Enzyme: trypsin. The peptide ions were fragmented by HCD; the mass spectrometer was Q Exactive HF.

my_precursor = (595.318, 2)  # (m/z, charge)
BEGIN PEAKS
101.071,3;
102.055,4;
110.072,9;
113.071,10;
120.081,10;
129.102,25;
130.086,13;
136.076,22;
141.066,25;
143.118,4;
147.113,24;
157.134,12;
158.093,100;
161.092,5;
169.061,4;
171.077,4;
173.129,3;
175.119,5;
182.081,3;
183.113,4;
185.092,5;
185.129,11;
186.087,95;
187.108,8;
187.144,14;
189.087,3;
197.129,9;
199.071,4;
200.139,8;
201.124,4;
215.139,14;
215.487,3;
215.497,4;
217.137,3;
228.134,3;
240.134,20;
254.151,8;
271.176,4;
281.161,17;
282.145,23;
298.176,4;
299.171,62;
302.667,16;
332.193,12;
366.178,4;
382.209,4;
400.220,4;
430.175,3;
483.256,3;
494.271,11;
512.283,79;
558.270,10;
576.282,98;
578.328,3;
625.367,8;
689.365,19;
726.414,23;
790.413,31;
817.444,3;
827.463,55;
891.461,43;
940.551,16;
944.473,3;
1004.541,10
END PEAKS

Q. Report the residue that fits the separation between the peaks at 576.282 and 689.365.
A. For a gap of 113.083, the match is leucine or isoleucine (L/I), with residue mass 113.084.

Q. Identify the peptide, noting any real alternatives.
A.
  NALTTLPM[+15.9949]GGAK | near certain

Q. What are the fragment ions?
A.
  129.102 y(1)-H2O
  130.086 y(1)-NH3
  147.113 y(1)
  157.134 int AL-CO
  158.093 a(2)
  169.061 b(2)-NH3
  185.129 int AL
  186.087 b(2)
  187.144 int LT-CO
  197.129 int LT-H2O
  200.139 y(2)-H2O
  201.124 y(2)-NH3
  215.139 int LT
  271.176 a(3)
  281.161 b(3)-H2O
  282.145 b(3)-NH3
  299.171 b(3)
  332.193 y(4)
  382.209 b(4)-H2O
  400.220 b(4)
  430.175 int PM[+15.9949]GGA
  483.256 b(5)-H2O
  512.283 y(6)-CH4SO
  576.282 y(6)
  625.367 y(7)-CH4SO
  689.365 y(7)
  726.414 y(8)-CH4SO
  790.413 y(8)
  827.463 y(9)-CH4SO
  891.461 y(9)
  940.551 y(10)-CH4SO
  1004.541 y(10)

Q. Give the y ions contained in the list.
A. y1, y4, y6, y7, y8, y9 and y10.